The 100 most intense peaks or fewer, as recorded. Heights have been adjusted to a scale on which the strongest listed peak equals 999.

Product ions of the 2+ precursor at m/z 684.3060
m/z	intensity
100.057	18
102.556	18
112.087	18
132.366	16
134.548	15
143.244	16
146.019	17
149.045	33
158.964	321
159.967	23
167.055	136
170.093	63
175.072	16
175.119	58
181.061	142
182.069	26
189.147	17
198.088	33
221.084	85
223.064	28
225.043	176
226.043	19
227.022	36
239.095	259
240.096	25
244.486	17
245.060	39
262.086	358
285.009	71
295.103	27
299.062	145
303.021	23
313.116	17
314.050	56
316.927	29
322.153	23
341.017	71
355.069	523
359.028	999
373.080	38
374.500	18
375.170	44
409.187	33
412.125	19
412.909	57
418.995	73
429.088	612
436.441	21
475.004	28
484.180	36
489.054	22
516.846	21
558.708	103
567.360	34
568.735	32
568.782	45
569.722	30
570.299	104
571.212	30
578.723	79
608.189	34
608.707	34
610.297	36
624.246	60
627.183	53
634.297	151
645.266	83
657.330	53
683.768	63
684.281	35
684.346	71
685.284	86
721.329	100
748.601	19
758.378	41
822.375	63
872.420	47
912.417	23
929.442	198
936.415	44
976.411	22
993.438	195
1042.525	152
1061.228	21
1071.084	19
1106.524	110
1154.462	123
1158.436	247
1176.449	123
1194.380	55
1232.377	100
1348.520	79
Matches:
1) NM(ox)LGNTSPQSM(ox)R: 99%
Chemical formula: C52H90N18O21S2
Mass error: +0.4 ppm
Intensity explained: 23%
Backbone bonds with an ion: 9 of 11
Organism: Candidatus Nitrosocaldus
Neutral mass: 1366.597 Da
Stretches of unproven order: N1-M2, P8-Q9
Identified fragments: b2+ at 262.086; y9-CH4SO+ at 929.442; y9+ at 993.438; y10-CH4SO+ at 1042.525; y5+ at 634.297; y10+ at 1106.524; y5-CH4SO+ at 570.299; y6+ at 721.329; y7+ at 822.375; y1+ at 175.119; y6-CH4SO+ at 657.330; y8-CH4SO+ at 872.420; b3+ at 375.170; y8+ at 936.415; y7-CH4SO+ at 758.378; b2-NH3+ at 245.060; y3+ at 409.187; b2-CH4SO+ at 198.088; y2+ at 322.153; y9-NH3+ at 976.411; R-NH3 immonium at 112.087

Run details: Sample origin: Candidatus Nitrosocaldus cavascurensis. Conditions of this sample: material: cell membrane fraction; medium: freshwater medium with 1 mM ammonium chloride and 1 mM pyruvate; setting: bioreactor batch culture at 68 °C, pH 7.0; extract: n-dodecyl-beta-D-maltoside solubilized membrane proteins, blue-native PAGE gel bands. The proteins were cleaved with trypsin. Analysis was carried out on Q Exactive HF. Multiply charged fragments may be listed at their singly charged m/z, since the data were charge-deconvoluted.